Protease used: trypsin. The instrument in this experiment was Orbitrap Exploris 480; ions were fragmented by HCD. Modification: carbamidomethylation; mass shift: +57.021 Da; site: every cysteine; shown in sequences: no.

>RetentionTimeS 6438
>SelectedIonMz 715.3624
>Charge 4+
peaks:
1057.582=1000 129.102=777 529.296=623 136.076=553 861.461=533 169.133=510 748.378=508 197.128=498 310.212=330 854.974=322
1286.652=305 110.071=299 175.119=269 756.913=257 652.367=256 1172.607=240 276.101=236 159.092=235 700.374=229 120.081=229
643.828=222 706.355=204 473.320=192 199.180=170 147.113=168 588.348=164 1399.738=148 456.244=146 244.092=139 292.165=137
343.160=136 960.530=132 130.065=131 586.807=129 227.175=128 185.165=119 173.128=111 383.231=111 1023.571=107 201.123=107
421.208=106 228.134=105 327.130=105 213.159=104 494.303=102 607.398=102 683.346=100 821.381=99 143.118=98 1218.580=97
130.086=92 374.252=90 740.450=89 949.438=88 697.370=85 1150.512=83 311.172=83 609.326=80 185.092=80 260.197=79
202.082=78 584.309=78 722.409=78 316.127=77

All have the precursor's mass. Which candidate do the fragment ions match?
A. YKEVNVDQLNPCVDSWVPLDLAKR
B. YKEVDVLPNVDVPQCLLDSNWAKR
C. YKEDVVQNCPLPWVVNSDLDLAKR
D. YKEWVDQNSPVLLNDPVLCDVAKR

Final answer: D, YKEWVDQNSPVLLNDPVLCDVAKR. b and y ions matched: 4 for A, 4 for B, 5 for C and 23 for D.

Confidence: 90%
Explained peaks: 1057.582 (y(9)), 529.296 (y(9)++), 136.076 (imm(Y)), 861.461 (y(7)), 169.133 (internal PV-CO), 748.378 (y(6)), 197.128 (internal PV), 310.212 (internal PVL), 854.974 (y(15)++), 1286.652 (y(11)), 175.119 (y(1)), 756.913 (y(13)++), 652.367 (internal PVLLND), 1172.607 (y(10)), 159.092 (imm(W)), 700.374 (y(12)++), 643.828 (y(11)++), 706.355 (b(5)), 473.320 (y(4)), 199.180 (internal LL-CO), 588.348 (y(5)), 1399.738 (y(12)), 456.244 (internal LLND), 244.092 (internal DQ), 292.165 (b(2)), 343.160 (internal VDQ), 960.530 (y(8)), 586.807 (y(10)++), 227.175 (internal LL), 185.165 (internal VL-CO), 421.208 (b(3)), 228.134 (internal LN), 327.130 (internal NDP), 213.159 (internal VL), 821.381 (b(6)), 374.252 (y(3)), 949.438 (b(7)), 1150.512 (b(9)), 185.092 (internal SP), 202.082 (internal NS), 316.127 (internal EW)